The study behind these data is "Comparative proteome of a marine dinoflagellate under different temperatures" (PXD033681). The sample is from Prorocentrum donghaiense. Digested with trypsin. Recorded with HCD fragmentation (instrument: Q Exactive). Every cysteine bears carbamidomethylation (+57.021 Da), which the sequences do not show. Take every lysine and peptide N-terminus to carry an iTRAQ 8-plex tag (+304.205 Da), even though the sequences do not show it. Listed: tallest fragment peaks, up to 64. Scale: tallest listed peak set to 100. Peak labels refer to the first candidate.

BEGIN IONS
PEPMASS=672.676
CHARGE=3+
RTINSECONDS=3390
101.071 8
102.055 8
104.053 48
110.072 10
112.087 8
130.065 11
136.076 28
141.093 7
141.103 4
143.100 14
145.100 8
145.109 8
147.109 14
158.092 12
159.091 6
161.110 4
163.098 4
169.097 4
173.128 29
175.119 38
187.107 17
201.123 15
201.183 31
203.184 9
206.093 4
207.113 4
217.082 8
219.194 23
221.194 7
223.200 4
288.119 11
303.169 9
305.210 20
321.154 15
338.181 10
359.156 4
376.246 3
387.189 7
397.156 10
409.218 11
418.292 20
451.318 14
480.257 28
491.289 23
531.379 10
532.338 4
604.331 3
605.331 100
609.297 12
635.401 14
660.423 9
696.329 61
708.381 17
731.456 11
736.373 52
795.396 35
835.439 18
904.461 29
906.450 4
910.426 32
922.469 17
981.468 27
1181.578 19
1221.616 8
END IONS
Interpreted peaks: 102.055 = imm(E), 104.053 = imm(M), 112.087 = imm(R-NH3), 136.076 = imm(Y), 158.092 = y1-NH3, 159.091 = imm(W), 169.097 = VS-H2O internal, 173.128 = SL-CO internal, 175.119 = y1, 187.107 = VS internal, 201.123 = SL internal, 217.082 = SE internal, 288.119 = SEA internal, 305.210 = cleaved tag, 321.154 = y2-NH3, 338.181 = y2, 359.156 = SEAA internal, 387.189 = SLAD internal, 409.218 = y3, 480.257 = y4, 491.289 = b1, 605.331 = b2, 609.297 = y5, 696.329 = y6, 708.381 = a3, 736.373 = b3, 795.396 = y7, 835.439 = b4, 904.461 = b5-H2O, 910.426 = y8, 922.469 = b5, 981.468 = y9, 1181.578 = y11, 1221.616 = b8
Peptide call: WNMVSLADVSEAAYR - very strong, 99%
Formula: C82[13C]7H138N23[15N]O27S
Calculated monoisotopic mass: 2015.0089 Da
Intensity explained: 73%
Cleavages seen: 14 of 14
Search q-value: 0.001
Measured neutral mass: 2015.006 Da